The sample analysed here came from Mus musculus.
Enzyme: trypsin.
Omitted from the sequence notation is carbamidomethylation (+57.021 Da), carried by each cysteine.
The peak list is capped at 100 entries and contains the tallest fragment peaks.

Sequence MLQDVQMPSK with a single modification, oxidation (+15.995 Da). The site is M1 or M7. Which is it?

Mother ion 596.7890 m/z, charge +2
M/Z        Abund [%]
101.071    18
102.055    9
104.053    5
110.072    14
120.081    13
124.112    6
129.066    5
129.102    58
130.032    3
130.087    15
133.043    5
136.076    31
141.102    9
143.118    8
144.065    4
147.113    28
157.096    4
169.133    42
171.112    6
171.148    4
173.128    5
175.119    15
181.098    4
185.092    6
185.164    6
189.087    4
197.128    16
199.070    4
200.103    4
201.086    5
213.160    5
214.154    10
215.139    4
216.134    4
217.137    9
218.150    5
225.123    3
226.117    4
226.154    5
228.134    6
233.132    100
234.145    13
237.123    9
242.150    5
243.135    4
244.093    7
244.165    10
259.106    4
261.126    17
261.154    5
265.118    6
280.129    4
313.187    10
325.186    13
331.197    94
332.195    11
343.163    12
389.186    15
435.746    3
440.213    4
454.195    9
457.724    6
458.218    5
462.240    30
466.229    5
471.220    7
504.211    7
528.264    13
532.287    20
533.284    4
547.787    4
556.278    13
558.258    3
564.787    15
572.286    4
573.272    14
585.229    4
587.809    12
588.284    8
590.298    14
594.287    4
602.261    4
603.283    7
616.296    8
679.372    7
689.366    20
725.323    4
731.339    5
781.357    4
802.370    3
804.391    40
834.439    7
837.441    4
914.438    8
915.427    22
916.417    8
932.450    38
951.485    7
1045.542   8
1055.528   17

M1 carries the modification: M(+15.99)LQDVQMPSK. y4 at 462.240, y7 at 804.391 and y8 at 932.450: consistent with M1, not with M7.

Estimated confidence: confident, 99%
Marked peaks: a2 (233.13), y3 (331.20), y1-18 (129.10), y7 (804.39), y8 (932.45), y4 (462.24), y1 (147.11), y8-17 (915.43), y6 (689.37), imm(Q) (101.07), b2 (261.13), b2-64 (197.13), y1-17 (130.09), precursor-64^2 (564.79), b3 (389.19), y5 (590.30), y5-17 (573.27), y2 (234.15), b3-64 (325.19), internal QDV (343.16), y3-18 (313.19), internal LQ-28 (214.15), y9 (1045.54), y8-18 (914.44), precursor-17^2 (588.28), b4 (504.21), b5 (603.28), internal QDVQ (471.22), internal QD (244.09), y8-18^2 (457.72), internal VQ (228.13), internal PS (185.09), internal LQ (242.15), imm(M) (104.05), b6 (731.34), y8-17^2 (458.22), y5-18 (572.29), internal PS-28 (157.10), y2-18 (216.13), b4-64 (440.21)